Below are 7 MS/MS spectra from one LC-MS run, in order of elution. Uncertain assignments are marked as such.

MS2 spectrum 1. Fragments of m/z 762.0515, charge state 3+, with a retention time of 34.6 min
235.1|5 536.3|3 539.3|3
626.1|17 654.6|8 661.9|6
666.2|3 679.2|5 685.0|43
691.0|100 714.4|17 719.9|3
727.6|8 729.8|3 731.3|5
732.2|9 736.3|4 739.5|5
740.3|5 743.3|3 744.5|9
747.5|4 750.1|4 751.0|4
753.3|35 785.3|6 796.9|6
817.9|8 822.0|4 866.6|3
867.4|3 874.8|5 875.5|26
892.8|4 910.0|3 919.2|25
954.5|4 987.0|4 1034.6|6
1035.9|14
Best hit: TLPHSPGSAGEPQASQTVQVHR, 0.90
PTMs: none
Molecular formula: C96H154N32O33
Calculated monoisotopic mass: 2283.1356 Da
From protein: Myomesin-3 (Myom3, A2ABU4)
Position in protein: 2-23
Peaks accounted for: y20-H2O+++ at 685.0, y11++ at 626.1, y20++ at 1035.9, b11 at 1034.6, y6 at 739.5, y8 at 954.5, b5 at 536.3, y4 at 539.3

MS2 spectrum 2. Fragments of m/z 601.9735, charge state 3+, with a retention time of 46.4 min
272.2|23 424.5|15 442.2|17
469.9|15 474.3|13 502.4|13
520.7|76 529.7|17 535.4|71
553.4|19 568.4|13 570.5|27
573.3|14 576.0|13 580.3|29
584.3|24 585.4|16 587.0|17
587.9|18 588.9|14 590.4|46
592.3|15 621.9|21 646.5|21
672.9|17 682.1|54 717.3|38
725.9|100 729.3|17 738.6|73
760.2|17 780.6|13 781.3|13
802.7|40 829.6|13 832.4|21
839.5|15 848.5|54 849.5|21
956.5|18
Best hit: AEKLAADGTVMNTFAHK, 0.99
PTMs: none
Molecular formula: C78H126N22O25S
Calculated monoisotopic mass: 1802.8985 Da
From protein: Heat shock protein beta-7 (Hspb7, P35385)
Position in protein: 108-124
Peaks accounted for: y14++ at 738.6, y15+++ or b11-H2O++ at 535.4, y13++ at 682.1, y7 at 848.5, y15++ at 802.7, y6 at 717.3, b6 at 584.3, y7 iso1 at 849.5, y12++ at 646.5, y10++ or b16+++ at 553.4, b10 at 956.5, y13-H2O++ at 672.9, b4 at 442.2, b12-H2O++ at 592.3, b10-H2O++ at 469.9, y8++ at 474.3, y4 at 502.4, b16++ at 829.6

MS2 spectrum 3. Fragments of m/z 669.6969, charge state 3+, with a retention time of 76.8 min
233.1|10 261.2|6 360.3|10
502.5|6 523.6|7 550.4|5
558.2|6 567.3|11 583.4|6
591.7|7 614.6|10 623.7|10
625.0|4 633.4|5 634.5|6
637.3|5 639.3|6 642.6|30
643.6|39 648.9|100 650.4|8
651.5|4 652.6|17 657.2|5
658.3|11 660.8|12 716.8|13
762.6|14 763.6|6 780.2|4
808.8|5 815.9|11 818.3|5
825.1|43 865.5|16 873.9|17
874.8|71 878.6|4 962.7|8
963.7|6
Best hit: M[Oxidation]IVSEKGFHSLIFEVVR, 0.99
PTMs: oxidation on M1
Molecular formula: C92H147N23O25S
Calculated monoisotopic mass: 2006.0659 Da
From protein: Myotilin (Myot, Q9JIF9)
Position in protein: 296-312
Peaks accounted for: y11-H2O++ at 643.6, y11++ at 652.6, y15++ at 873.9, y6 at 762.6, y12++ at 716.8, y14-NH3++ or y14-H2O++ at 815.9, b10++ at 567.3, b11-H2O++ at 614.6, a2 at 233.1, b3 at 360.3, b11++ or y10++ at 623.7, y8 at 962.7, b9++ at 523.6, b2 at 261.2, y6 iso1 at 763.6, y4 at 502.5, y9++ at 550.4, b14++ at 818.3

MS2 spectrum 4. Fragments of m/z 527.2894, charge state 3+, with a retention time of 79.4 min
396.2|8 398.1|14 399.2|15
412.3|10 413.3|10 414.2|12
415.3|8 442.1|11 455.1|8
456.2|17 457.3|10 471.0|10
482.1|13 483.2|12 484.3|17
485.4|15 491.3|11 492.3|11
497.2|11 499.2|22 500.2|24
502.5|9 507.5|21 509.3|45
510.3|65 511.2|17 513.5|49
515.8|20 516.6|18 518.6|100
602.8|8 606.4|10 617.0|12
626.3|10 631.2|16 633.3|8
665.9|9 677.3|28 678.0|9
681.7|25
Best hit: unknown

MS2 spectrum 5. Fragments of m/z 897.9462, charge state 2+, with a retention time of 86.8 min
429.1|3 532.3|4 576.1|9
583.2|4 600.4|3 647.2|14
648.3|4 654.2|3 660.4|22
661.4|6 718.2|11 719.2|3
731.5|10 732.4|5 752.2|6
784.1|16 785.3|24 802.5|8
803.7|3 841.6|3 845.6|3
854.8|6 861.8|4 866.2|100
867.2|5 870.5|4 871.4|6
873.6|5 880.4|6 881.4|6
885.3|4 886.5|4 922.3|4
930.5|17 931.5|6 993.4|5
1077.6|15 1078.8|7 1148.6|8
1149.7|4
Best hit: [Acetyl]-ADAEM[Oxidation]AAFGAAAPFLRK, 0.99
PTMs: acetylation on the N-terminus and oxidation on M5
Molecular formula: C80H123N21O24S
Calculated monoisotopic mass: 1793.8771 Da
From protein: Myosin-7 (Myh7, Q91Z83)
Position in protein: 2-18
Peaks accounted for: y5 at 660.4, y9 at 930.5, y15++ at 784.1, y10 at 1077.6, b6 at 647.2, b7 at 718.2, y6 at 731.5, b5 at 576.1, y7 at 802.5, y11 at 1148.6, y10 iso1 at 1078.8, y5 iso1 at 661.4, y9 iso1 at 931.5, b10 at 993.4, y8 at 873.6, y6 iso1 at 732.4, y11 iso1 at 1149.7, b6 iso1 at 648.3, b9 at 922.3, b7 iso1 at 719.2, b4 at 429.1

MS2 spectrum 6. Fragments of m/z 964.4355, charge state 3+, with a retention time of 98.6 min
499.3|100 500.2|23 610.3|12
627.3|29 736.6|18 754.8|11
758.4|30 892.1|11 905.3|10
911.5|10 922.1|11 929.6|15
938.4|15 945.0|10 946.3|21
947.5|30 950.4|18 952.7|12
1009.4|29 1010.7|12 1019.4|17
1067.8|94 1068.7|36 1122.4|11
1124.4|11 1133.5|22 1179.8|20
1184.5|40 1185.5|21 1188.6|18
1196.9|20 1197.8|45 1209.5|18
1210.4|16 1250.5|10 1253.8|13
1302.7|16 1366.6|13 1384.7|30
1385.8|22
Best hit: AGGAESGPEEDALSLGAEAC[Carbamidomethyl]NFMQPLGGR, 0.90
PTMs: carbamidomethylation on C20
Molecular formula: C119H187N35O45S2
Calculated monoisotopic mass: 2890.2862 Da
From protein: Synaptopodin 2-like protein (Synpo2l, Q8BWB1)
Position in protein: 662-690
Peaks accounted for: y5 at 499.3, b22++ at 1067.8, b13 at 1184.5, b15 at 1384.7, y7 at 758.4, y6 or b8 at 627.3, y5 iso1 at 500.2, b15 iso1 at 1385.8, b13 iso1 at 1185.5, y18++ at 946.3, b24++ at 1196.9, y9 at 1019.4, b15-H2O at 1366.6, y24++ at 1253.8, y6-NH3 or b8-NH3 at 610.3, y14++ at 754.8, y11 at 1250.5

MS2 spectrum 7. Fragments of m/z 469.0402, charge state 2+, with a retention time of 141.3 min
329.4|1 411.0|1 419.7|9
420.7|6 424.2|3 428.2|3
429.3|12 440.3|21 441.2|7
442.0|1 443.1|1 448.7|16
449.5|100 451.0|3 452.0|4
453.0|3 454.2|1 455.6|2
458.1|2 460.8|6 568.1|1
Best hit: none found

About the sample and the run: The sample was obtained from Mus musculus. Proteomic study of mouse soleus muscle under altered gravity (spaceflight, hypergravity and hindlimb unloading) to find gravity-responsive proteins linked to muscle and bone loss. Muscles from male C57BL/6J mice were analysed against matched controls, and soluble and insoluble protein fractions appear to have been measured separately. Proteins were cut into peptides with trypsin. Run on LTQ Orbitrap Elite, fragmented with CID. Fragment masses are of low resolution, good to about 0.5 m/z.